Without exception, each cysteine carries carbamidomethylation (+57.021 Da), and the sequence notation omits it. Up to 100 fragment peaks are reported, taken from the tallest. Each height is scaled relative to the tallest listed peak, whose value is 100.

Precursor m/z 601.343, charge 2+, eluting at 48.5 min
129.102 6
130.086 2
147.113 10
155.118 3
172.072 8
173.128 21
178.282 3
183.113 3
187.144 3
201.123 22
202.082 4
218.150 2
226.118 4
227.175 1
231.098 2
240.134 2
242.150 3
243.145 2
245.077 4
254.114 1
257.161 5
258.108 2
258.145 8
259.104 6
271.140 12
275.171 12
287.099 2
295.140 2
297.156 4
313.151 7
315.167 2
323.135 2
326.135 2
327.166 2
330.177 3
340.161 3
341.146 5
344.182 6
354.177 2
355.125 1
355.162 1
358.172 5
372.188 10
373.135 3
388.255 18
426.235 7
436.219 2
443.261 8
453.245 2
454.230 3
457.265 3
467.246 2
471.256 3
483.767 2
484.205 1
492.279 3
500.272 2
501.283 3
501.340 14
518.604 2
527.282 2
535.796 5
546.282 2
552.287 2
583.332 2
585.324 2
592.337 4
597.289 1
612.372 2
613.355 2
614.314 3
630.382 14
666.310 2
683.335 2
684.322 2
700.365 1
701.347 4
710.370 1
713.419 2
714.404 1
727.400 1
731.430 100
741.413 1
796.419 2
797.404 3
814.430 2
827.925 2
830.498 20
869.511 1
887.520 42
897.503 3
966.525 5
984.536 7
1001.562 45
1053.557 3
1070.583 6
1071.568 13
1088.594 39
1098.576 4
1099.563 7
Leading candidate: LSNGVTEILQK
Assignment confidence: 0.99
Alternative assignments: none
Calculated mass: 1200.6714 Da | Intensity explained: 81% | From protein: Vacuolar protein sorting-associated protein 41 homolog (VPS41, P49754) | Protein positions: 35-45 | Taxon: Homo sapiens | Stretches of unproven order: none
Fragment matches: y1-H2O at 129.102; y1-NH3 at 130.086; y1 at 147.113; int. NG at 172.072; a2 at 173.128; b2-H2O at 183.113; b2 at 201.123; int. SN at 202.082; int. IL at 227.175; int. TE at 231.098; int. LQ at 242.150; y2-H2O at 257.161; y2-NH3 at 258.145; int. SNG at 259.104; int. NGV at 271.140; y2 at 275.171; b3-H2O at 297.156; b3 at 315.167; int. TEI at 344.182; b4-H2O at 354.177; b4-NH3 at 355.162; int. SNGV at 358.172; b4 at 372.188; y3 at 388.255; a5 at 443.261; b5-H2O at 453.245; b5-NH3 at 454.230; int. TEIL at 457.265; b5 at 471.256; y9-H2O(2+) at 492.279; y9(2+) at 501.283; y4 at 501.340; y10-H2O(2+) at 535.796; parent-H2O(2+) at 592.337; y5-H2O at 612.372; y5-NH3 at 613.355; y5 at 630.382; b7-H2O at 683.335; b7-NH3 at 684.322; b7 at 701.347; y6-H2O at 713.419; y6-NH3 at 714.404; y6 at 731.430; b8-H2O at 796.419; b8-NH3 at 797.404; b8 at 814.430; y7 at 830.498; y8-H2O at 869.511; y8 at 887.520; y9-NH3 at 984.536; y9 at 1001.562; y10-H2O at 1070.583; y10-NH3 at 1071.568; y10 at 1088.594

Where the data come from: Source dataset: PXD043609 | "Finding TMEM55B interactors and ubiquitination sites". Sampled organism(s): Homo sapiens. Recorded for this sample: strain: U2OS; material: cells; genotype: overexpression of TMEM55B-GFP; extract: GFP immunoprecipitation, gel bands. Digestion was done with trypsin. For these measurements the instrument was Orbitrap Fusion Lumos and fragmentation was done by HCD.